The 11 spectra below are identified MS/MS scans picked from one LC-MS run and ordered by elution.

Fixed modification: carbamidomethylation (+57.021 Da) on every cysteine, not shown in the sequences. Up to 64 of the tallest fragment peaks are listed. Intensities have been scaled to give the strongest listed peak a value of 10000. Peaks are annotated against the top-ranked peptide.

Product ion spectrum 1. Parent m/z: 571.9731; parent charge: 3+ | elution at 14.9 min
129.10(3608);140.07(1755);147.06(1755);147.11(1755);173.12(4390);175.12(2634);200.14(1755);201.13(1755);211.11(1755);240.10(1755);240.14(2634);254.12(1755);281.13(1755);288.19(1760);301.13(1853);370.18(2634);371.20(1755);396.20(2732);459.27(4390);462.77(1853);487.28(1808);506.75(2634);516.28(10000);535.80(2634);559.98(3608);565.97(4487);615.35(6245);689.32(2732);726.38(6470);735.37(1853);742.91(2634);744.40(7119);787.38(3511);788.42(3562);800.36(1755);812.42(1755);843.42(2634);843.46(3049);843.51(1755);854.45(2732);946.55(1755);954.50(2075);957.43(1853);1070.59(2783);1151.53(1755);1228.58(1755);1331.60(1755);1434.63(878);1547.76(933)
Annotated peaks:
147.11	y1
516.28	y6
615.35	y7
744.40	y8
843.46	y9
1070.59	y11
535.80	y11++
742.91	y15++
129.10	y1-H2O
200.14	y2-H2O
954.50	y10-NH3
370.18	b4-H2O
726.38	b7-NH3
854.45	b8-NH3
565.97	precursor-H2O+++
Plausible peptides:
  QTSAQKVQVEVGPSGAK (very likely)
Modifications: none | Elemental formula: C72H124N22O26 | Calculated mass: 1712.9057 Da | Intensity explained: 45% | Order not fixed by the main ion series: Q1-T2, S3-K6, V7-Q8, G12-A16

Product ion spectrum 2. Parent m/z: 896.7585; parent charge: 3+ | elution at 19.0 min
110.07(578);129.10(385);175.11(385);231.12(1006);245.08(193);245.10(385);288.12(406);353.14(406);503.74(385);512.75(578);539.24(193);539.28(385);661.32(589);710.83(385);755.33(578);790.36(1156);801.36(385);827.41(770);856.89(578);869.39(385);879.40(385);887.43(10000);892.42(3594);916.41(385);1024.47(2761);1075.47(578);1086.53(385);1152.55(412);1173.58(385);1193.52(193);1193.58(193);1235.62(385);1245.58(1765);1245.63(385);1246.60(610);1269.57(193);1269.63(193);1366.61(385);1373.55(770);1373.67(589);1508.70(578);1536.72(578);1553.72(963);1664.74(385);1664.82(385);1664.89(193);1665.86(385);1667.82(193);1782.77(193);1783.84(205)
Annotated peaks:
661.32	y6
790.36	y7
887.43	y8
1024.47	y9
512.75	y9++
1086.53	y18++
916.41	b9
1245.58	b12
1664.82	b15
503.74	y9-H2O++
1783.84	b16-H2O
892.42	b16-H2O++
110.07	Imm-H
Plausible peptides:
  AVGSDSRQDITDQYKHPEGSVNER (very likely)
Modifications: none | Elemental formula: C110H174N36O43 | Calculated mass: 2687.2535 Da | Intensity explained: 59% | Order not fixed by the main ion series: A1-S6, R7-D9, I10-D12, Q13-K15, G19-R24

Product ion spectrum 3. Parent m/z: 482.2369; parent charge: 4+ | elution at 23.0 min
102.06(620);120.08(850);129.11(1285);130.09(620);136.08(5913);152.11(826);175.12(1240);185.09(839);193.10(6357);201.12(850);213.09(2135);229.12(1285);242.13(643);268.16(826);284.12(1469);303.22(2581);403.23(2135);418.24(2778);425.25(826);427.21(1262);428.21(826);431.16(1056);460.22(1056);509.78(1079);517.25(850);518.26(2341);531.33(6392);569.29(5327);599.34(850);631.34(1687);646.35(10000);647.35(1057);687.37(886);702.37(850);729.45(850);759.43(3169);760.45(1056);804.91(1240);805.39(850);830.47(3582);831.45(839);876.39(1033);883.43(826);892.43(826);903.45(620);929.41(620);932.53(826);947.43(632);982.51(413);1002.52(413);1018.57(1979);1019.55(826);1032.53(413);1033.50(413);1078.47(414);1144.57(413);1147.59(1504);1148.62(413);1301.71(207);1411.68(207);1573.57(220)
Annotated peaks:
303.22	y2
152.11	y2++
418.24	y3
531.33	y4
646.35	y5
759.43	y6
830.47	y7
1018.57	y9
509.78	y9++
1147.59	y10
804.91	y14++
569.29	y15+++
130.09	y1-NH3
1078.47	b10-H2O
193.10	a2
185.09	PD-CO internal
213.09	PD internal
431.16	PDAM[Oxidation] internal
136.08	Imm-Y
Plausible peptides:
  GYPDAM[Oxidation]KESTAIDLDRK (near certain)
Modifications: oxidation on M6 | Elemental formula: C81H132N22O30S | Calculated mass: 1924.9200 Da | Intensity explained: 61% | Order not fixed by the main ion series: G1-Y2, D4-K7, S9-T10, R16-K17

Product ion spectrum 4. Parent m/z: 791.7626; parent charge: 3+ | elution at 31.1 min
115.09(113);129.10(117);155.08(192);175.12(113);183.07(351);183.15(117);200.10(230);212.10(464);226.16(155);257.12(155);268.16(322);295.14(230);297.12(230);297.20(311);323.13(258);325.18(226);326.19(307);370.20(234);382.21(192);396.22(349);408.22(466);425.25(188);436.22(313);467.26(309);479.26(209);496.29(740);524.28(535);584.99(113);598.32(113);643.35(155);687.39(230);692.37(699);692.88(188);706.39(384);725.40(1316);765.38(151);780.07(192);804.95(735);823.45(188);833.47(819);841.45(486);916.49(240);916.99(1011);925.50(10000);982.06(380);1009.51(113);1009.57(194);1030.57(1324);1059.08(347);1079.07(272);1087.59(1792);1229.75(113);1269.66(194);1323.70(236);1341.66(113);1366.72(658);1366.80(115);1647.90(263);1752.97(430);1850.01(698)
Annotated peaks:
175.12	y1
643.35	y7
841.45	y9
692.37	y14++
804.95	y16++
833.47	y17++
1752.97	y18
1850.01	y19
925.50	y19++
982.06	y20++
1030.57	y21++
1059.08	y22++
706.39	y22+++
725.40	y23+++
200.10	b2
257.12	b3
524.28	b6
765.38	b9
1087.59	b12
326.19	y3-NH3
823.45	y9-H2O
1269.66	y13-NH3
1366.72	y14-NH3
1647.90	y17-H2O
916.49	y19-H2O++
916.99	y19-NH3++
1079.07	y23-NH3++
183.07	b2-NH3
297.12	b4-NH3
212.10	GGP internal
325.18	GGPL internal
467.26	PSGPK internal
Plausible peptides:
  AQGGPLPSGPKPFAARPTAAASPAR (near certain)
Modifications: none | Elemental formula: C105H169N33O30 | Calculated mass: 2372.2713 Da | Intensity explained: 80% | Order not fixed by the main ion series: A1-Q2, P10-K11, F13-R16, P17-T18, A19-A24

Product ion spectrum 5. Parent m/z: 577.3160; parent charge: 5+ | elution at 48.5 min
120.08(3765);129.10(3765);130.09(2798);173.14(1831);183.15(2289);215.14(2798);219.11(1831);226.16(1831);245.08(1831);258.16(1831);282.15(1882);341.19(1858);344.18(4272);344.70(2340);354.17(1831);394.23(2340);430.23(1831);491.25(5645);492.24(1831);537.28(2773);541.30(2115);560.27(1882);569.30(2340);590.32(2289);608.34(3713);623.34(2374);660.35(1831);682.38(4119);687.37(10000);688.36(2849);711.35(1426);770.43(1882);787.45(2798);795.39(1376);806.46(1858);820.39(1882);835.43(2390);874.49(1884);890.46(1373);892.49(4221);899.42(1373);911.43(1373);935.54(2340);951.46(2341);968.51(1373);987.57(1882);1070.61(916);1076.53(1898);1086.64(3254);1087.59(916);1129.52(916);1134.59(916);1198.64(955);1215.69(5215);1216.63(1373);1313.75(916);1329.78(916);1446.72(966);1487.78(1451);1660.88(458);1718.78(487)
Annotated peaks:
491.25	y4
590.32	y5
687.37	y6
344.18	y6++
226.16	b2
787.45	b7
394.23	b7++
874.49	b8
987.57	b9
1086.64	b10
1215.69	b11
608.34	b11++
892.49	b16++
129.10	y1-H2O
130.09	y1-NH3
968.51	y9-H2O
541.30	y10-H2O++
890.46	y16-NH3++
1198.64	b11-NH3
245.08	DE internal
569.30	PKDEV internal
682.38	PKDEVL internal
Plausible peptides:
  KPLPDHVSIVEPKDEVLPTTPVSEQK (very likely)
Modifications: none | Elemental formula: C129H212N32O42 | Calculated mass: 2881.5437 Da | Intensity explained: 51% | Order not fixed by the main ion series: K1-P2, L3-V7, P12-V16, L17-T20, S23-K26

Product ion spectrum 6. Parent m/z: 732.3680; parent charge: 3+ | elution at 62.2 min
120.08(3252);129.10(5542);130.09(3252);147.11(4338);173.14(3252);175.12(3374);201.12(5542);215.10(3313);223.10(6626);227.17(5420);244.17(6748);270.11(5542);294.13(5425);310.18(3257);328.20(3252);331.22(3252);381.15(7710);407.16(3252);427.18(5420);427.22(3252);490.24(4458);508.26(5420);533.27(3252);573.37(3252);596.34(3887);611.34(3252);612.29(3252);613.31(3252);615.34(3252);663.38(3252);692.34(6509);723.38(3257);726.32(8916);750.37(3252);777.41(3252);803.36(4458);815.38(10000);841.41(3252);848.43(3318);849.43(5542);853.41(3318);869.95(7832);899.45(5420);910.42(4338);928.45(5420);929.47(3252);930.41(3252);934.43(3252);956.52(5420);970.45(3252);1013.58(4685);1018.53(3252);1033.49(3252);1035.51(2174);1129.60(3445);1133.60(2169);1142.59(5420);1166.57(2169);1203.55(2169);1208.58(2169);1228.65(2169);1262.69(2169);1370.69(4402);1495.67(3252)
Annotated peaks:
147.11	y1
956.52	y9
1142.59	y11
1370.69	y13
841.41	y16++
869.95	y17++
215.10	b2
726.32	b7
130.09	y1-NH3
310.18	b3-H2O
1035.51	b10-H2O
Plausible peptides:
  VDIEGPDVDIEGPEGGIKMPK (very likely)
Modifications: none | Elemental formula: C95H155N23O34S | Calculated mass: 2194.0828 Da | Intensity explained: 19% | Order not fixed by the main ion series: V1-D2, I3-E4, P6-D7, D9-I10, E11-G12, P13-P20

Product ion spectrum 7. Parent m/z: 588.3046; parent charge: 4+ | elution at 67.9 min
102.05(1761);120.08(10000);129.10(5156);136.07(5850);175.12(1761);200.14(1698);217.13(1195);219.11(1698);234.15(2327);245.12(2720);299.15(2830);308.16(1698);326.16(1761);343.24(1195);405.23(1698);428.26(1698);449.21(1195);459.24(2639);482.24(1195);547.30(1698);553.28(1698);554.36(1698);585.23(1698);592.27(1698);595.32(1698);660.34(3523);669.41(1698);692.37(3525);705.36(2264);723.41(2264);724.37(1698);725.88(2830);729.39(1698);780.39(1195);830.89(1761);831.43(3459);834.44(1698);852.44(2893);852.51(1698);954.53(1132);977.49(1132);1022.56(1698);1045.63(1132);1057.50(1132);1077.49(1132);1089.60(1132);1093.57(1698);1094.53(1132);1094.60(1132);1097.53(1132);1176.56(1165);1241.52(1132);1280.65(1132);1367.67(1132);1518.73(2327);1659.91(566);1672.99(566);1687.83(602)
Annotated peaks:
234.15	y2
723.41	y6
852.44	y7
1022.56	y9
1093.57	y10
547.30	y10++
831.43	y14++
129.10	y1-H2O
834.44	y7-H2O
1367.67	b12-H2O
449.21	VDFS internal
120.08	Imm-F
136.07	Imm-Y
Plausible peptides:
  FLNDAKIYYEAGLEKVDFSK (very likely)
Modifications: none | Elemental formula: C110H164N24O33 | Calculated mass: 2349.1893 Da | Intensity explained: 36% | Order not fixed by the main ion series: F1-K6, I7-E10, G12-L13, K15-F18, S19-K20

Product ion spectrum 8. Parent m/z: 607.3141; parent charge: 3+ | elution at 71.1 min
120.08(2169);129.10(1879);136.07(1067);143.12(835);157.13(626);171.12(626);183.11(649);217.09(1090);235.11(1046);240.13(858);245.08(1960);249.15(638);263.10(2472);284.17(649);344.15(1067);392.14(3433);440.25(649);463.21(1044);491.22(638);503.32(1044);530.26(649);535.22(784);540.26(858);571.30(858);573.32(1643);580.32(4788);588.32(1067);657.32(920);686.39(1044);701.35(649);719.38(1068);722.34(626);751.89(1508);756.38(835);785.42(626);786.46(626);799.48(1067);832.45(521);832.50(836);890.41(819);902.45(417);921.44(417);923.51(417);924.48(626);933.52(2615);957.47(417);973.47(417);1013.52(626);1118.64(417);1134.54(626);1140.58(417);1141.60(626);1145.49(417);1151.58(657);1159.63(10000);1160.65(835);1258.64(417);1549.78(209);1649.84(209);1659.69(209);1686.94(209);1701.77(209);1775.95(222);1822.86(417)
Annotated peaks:
503.32	y4
933.52	y8
1159.63	y10
580.32	y10++
751.89	y13++
1649.84	y14
171.12	b2
129.10	y1-H2O
1141.60	y10-H2O
143.12	a2
344.15	DEV internal
120.08	Imm-F
Plausible peptides:
  GLFDEVPETLSEVEKK (very likely)
Modifications: none | Elemental formula: C81H130N18O29 | Calculated mass: 1818.9251 Da | Intensity explained: 40% | Order not fixed by the main ion series: G1-L2, D4-V6, P7-E8, T9-E12, V13-K16

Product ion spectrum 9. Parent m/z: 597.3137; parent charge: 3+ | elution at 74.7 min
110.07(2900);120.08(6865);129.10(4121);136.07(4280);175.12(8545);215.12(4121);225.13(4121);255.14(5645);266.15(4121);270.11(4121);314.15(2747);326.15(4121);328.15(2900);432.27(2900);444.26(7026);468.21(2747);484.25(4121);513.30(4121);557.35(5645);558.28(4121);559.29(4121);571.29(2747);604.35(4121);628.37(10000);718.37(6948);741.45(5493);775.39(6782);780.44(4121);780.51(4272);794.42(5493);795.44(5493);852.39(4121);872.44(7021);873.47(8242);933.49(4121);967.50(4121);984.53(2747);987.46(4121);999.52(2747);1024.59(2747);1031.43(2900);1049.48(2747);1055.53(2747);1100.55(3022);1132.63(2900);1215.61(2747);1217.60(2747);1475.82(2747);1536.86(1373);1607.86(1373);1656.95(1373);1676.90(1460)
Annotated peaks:
175.12	y1
444.26	y4
557.35	y5
628.37	y6
741.45	y7
314.15	b4
558.28	b6
1049.48	b10
255.14	y2-NH3
967.50	y9-NH3
794.42	y14-NH3++
120.08	Imm-F
Plausible peptides:
  AGGQIMTFDQLALTAPR (very likely)
Modifications: none | Elemental formula: C78H128N22O24S | Calculated mass: 1788.9193 Da | Intensity explained: 32% | Order not fixed by the main ion series: A1-Q4, I5-M6, T7-Q10, T14-P16

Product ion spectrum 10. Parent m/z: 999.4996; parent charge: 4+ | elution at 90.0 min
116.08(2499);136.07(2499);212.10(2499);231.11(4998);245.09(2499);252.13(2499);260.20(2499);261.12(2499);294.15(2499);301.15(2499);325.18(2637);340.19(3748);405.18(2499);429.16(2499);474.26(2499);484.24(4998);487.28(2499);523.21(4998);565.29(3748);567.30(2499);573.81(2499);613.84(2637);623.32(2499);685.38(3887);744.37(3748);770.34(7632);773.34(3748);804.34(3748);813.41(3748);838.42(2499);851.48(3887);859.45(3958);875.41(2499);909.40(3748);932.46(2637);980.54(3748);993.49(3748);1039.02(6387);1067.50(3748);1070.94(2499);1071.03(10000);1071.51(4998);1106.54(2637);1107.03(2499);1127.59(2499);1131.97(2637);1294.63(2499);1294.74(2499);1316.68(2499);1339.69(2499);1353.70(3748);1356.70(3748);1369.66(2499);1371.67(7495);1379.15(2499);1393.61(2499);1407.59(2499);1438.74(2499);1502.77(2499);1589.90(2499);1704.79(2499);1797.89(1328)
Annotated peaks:
260.20	y2
932.46	y7
1371.67	y12
1704.79	y15
1071.03	y19++
1106.54	y20++
980.54	b9
1127.59	b10
613.84	b11++
1502.77	b13
623.32	y5-H2O
1353.70	y12-H2O
1039.02	y19-CH4SO++
136.07	Imm-Y
Plausible peptides:
  KLIGDPNLEFVEM[Oxidation]PALAPPEIAM[Oxidation]DPSLAAQYEHDLK (very likely)
Modifications: oxidation on M13 and oxidation on M23 | Elemental formula: C179H280N42O57S2 | Calculated mass: 3993.9744 Da | Intensity explained: 26% | Order not fixed by the main ion series: K1-E9, E12-M13, P14-L16, P18-I21, A22-D24, P25-A29, Q30-D34, L35-K36

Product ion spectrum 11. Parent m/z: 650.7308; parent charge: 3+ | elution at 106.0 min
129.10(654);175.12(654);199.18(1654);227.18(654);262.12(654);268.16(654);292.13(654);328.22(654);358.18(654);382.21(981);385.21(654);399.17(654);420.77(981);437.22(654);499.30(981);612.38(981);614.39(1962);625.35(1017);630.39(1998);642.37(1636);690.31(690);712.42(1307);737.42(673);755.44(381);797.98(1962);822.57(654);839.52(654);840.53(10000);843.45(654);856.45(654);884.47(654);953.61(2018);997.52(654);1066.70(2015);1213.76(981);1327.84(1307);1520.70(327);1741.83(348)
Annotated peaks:
630.39	y5
840.53	y7
420.77	y7++
953.61	y8
1066.70	y9
1213.76	y10
797.98	y14++
737.42	b7
499.30	y4-H2O
612.38	y5-H2O
199.18	a2
328.22	a3
262.12	NF internal
268.16	PGL internal
Plausible peptides:
  ILEPGLNFLIPILDRVK (very likely)
Modifications: none | Elemental formula: C93H156N22O23 | Calculated mass: 1949.1714 Da | Intensity explained: 58% | Order not fixed by the main ion series: I1-E3, P4-N7, P11-I12, L13-K17

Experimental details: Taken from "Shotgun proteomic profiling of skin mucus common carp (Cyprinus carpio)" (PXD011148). The sample material stems from Cyprinus carpio. Conditions of this sample: material: skin mucus; treatment: Ichthyophthirius multifiliis exposure by cohabitation; time: 9 days post-exposure; group: exposed 9 days. Protease used: trypsin. Recorded on TripleTOF 5600.